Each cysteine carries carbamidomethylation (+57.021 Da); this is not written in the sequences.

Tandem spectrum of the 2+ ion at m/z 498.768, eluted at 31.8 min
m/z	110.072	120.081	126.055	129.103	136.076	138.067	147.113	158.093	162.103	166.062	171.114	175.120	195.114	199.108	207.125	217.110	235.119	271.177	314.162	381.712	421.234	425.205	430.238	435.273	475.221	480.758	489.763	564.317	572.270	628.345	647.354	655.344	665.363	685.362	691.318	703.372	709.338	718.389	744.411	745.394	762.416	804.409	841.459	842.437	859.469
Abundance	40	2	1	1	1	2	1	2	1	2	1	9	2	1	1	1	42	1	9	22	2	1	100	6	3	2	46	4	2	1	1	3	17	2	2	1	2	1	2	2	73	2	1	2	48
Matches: {"HPPTEFIR": "99%"}
Mods: none
Formula: C46H69N13O12
Matched intensity: 96%
Protein: Clusterin (CLU, P10909)
Protein positions: 269-276
Measured neutral mass: 995.521 Da
Order taken from the database: none
Labelled peaks: 110.072: imm H | 120.081: imm F | 158.093: y1-17 | 171.114: int(PT-28) | 175.120: y1 | 195.114: int(PP) | 199.108: int(PT) | 207.125: a2 | 235.119: b2 | 271.177: y2-17 | 314.162: b3-18 | 381.712: y6(2+) | 421.234: y7-18(2+) | 425.205: int(PPTE) | 430.238: y7(2+) | 435.273: y3 | 475.221: int(PTEF) | 489.763: precursor-18(2+) | 564.317: y4 | 572.270: int(PPTEF) | 647.354: y5-18 | 665.363: y5 | 685.362: int(PPTEFI) | 691.318: b6-18 | 709.338: b6 | 744.411: y6-18 | 745.394: y6-17 | 762.416: y6 | 804.409: b7-18 | 841.459: y7-18 | 842.437: y7-17 | 859.469: y7

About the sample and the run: The sample was sourced from Homo sapiens. Fragmentation: HCD.